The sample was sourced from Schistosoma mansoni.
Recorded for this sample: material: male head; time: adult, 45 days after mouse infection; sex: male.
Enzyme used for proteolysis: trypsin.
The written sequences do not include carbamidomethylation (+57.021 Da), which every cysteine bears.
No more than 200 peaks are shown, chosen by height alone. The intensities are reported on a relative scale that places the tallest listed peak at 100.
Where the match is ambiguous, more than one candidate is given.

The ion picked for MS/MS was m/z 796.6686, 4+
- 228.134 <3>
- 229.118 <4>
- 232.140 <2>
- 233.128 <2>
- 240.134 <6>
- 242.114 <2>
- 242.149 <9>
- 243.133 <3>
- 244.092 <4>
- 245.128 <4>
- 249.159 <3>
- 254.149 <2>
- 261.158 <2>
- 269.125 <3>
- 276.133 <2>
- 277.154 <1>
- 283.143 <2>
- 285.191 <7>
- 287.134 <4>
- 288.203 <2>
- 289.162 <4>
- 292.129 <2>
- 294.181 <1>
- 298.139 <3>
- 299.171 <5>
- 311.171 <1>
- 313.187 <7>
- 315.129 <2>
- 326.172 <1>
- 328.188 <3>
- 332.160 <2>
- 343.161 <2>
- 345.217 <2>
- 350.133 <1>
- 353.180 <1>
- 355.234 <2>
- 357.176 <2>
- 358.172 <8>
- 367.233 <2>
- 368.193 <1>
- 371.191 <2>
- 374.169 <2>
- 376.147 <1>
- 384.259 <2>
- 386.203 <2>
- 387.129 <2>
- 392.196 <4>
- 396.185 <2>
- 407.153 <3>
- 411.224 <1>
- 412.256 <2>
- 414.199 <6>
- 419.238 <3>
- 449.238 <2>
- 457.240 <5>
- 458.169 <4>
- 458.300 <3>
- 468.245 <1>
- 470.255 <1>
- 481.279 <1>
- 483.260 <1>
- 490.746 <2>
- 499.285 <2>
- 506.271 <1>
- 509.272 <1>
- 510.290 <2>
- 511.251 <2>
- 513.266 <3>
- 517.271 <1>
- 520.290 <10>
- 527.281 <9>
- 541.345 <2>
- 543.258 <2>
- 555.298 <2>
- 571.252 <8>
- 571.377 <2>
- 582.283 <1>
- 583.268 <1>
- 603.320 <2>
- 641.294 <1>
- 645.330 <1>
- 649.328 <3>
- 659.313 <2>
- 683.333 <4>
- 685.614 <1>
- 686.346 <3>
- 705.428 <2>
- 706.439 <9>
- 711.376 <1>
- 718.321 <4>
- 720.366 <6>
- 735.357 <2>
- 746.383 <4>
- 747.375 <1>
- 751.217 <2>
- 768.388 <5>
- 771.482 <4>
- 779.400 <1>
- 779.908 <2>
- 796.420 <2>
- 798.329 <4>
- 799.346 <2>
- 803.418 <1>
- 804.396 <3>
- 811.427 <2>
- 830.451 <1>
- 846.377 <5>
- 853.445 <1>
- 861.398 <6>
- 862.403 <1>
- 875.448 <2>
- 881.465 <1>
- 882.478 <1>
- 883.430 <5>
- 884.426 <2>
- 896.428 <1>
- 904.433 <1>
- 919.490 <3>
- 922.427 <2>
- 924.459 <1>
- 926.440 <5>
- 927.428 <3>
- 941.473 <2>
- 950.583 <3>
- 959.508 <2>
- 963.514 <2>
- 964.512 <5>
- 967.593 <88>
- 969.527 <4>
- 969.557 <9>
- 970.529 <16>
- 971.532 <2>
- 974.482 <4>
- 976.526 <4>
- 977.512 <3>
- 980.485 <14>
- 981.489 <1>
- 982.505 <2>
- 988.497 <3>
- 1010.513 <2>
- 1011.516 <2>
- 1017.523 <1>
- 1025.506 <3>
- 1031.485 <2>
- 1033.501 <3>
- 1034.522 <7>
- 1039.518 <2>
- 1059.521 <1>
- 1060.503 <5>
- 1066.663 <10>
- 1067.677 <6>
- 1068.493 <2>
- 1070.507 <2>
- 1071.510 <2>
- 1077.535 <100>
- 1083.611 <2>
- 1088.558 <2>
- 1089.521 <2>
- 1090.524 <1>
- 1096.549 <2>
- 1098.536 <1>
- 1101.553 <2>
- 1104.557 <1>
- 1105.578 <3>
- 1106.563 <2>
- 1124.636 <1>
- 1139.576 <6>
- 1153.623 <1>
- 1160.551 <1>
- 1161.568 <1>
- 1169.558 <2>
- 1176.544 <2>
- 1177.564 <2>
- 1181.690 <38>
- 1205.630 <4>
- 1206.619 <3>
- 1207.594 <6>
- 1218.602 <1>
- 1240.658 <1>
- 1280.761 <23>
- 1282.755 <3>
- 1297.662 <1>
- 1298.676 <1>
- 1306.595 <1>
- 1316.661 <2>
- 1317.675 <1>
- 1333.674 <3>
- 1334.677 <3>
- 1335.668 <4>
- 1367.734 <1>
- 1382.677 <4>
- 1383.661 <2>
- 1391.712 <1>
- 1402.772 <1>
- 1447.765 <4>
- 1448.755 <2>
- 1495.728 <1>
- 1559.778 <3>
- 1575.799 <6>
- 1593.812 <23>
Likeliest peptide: ASQAVKPFFYQDILQLEKPPYAETPFR
Chance of being right: 0.99
Lower-ranked matches: none
Intensity explained: 29%
Bond coverage: 16 of 26
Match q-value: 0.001
From protein: fumarate hydratase (G4VB23)
Residues: 25-51
Protein's organism: Schistosoma mansoni
Termini: one end was not made by the enzyme
Order not shown by the fragments: A1-Q3, K6-F9, Q11-D12, L16-E17, P25-R27
Annotated peaks:
419.238,y3
520.290,y4
649.328,y5
720.366,y6
883.430,y7
980.485,y8
490.746,y8²⁺
1077.535,y9
1205.630,y10
603.320,y10²⁺
1447.765,y12
483.260,y12³⁺
1575.799,y13
1104.557,y18²⁺
287.134,b3
358.172,b4
457.240,b5
976.526,b9
1139.576,b10
1382.677,b12
1059.521,y9-H2O
1060.503,y9-NH3
1316.661,y11-H2O
779.400,y13-H2O²⁺
779.908,y13-NH3²⁺
269.125,b3-H2O
959.508,b9-NH3
683.333,b12-NH3²⁺
299.171,internal-QAV
332.160,internal-PYA
353.180,internal-QLE-H2O
355.234,internal-ILQ
357.176,internal-QDI
371.191,internal-QLE
386.203,internal-SQAV
392.196,internal-PFF
407.153,internal-YQD
499.285,internal-QLEK
884.426,y7 iso1
981.489,y8 iso1
1317.675,y11-H2O iso1